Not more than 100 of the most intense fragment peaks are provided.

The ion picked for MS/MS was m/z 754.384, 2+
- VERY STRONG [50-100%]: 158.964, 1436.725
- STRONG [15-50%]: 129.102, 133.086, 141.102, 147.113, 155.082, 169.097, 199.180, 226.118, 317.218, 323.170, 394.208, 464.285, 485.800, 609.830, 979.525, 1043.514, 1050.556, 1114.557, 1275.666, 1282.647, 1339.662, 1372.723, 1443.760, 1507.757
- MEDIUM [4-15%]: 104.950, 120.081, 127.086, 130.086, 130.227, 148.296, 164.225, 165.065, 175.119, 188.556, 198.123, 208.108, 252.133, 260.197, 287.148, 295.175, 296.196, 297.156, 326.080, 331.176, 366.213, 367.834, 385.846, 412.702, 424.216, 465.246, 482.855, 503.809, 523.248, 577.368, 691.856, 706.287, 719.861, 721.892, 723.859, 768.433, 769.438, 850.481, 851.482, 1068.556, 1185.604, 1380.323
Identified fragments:
* 147.113 = y1
* 260.197 = y2
* 317.218 = y3
* 464.285 = y4
* 577.368 = y5
* 1043.514 = y8
* 1114.557 = y9
* 1185.604 = y10
* 1282.647 = y11
* 1339.662 = y12
* 1436.725 = y13
* 169.097 = b2
* 226.118 = b3
* 323.170 = b4
* 394.208 = b5
* 465.246 = b6
* 129.102 = y1-18
* 130.086 = y1-17
* 850.481 = y7-64
* 979.525 = y8-64
* 1050.556 = y9-64
* 1275.666 = y12-64
* 1372.723 = y13-64
* 208.108 = b3-18
* 141.102 = a2
* 198.123 = a3
* 295.175 = a4
* 366.213 = a5
* 1507.757 = precursor
* 127.086 = internal PG-28
* 155.082 = internal PG
* 252.133 = internal PGP
* 297.156 = internal GPAA
* 523.248 = internal PGPAAE
* 706.287 = internal PAAEM(ox)W(kyn)
* 120.081 = immonium F
Match: APGPAAEM(ox)W(kyn)IFGLK (90%)
Molecular formula: C70H106N16O19S | Intensity explained: 65% | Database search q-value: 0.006 | Taxon: Nitrososphaera viennensis | Observed mass: 1506.753 Da

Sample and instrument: The sample derives from Nitrososphaera viennensis EN76. Sample conditions: strain: EN76; material: membrane fraction; medium: freshwater medium with ammonium chloride and pyruvate; setting: continuous bioreactor culture; extract: n-dodecyl-beta-D-maltoside solubilised membrane proteins, gel bands. Proteolysis: trypsin. Spectrometer: Q Exactive HF. Multiply charged fragments may be listed at their singly charged m/z, since the data were charge-deconvoluted.